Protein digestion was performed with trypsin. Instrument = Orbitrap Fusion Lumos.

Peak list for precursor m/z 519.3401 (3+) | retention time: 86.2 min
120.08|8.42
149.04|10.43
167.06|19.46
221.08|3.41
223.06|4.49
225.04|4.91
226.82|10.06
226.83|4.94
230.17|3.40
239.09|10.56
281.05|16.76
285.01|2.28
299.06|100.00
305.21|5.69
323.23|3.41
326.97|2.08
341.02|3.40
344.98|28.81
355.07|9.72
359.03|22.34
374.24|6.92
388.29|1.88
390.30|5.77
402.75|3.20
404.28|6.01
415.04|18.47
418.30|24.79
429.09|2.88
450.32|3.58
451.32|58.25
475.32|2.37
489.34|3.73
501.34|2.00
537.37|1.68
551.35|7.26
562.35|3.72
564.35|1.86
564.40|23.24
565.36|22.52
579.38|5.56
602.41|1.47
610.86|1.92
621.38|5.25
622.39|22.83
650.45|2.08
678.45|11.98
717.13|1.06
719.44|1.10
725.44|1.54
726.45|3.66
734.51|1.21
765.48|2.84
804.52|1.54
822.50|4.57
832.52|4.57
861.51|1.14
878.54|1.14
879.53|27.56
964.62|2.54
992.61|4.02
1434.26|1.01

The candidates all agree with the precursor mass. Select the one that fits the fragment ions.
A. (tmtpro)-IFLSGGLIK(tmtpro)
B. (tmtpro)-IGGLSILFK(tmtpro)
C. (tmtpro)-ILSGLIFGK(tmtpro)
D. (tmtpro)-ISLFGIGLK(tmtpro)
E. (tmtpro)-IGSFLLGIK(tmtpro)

Option A: (tmtpro)-IFLSGGLIK(tmtpro). The counts of b and y ions that match are 10 for A, 3 for B, 2 for C, 7 for D and 8 for E.

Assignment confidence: confident
Fragment assignments:
| m/z | ion |
|---|---|
| 120.08 | imm F |
| 305.21 | tag ion |
| 390.30 | a1+ |
| 418.30 | b1+ |
| 451.32 | y1+ |
| 537.37 | a2+ |
| 564.40 | y2+ |
| 565.36 | b2+ |
| 650.45 | a3+ |
| 678.45 | b3+ |
| 734.51 | y4+ |
| 765.48 | b4+ |
| 822.50 | b5+ |
| 879.53 | b6+ |
| 964.62 | a7+ |
| 992.61 | b7+ |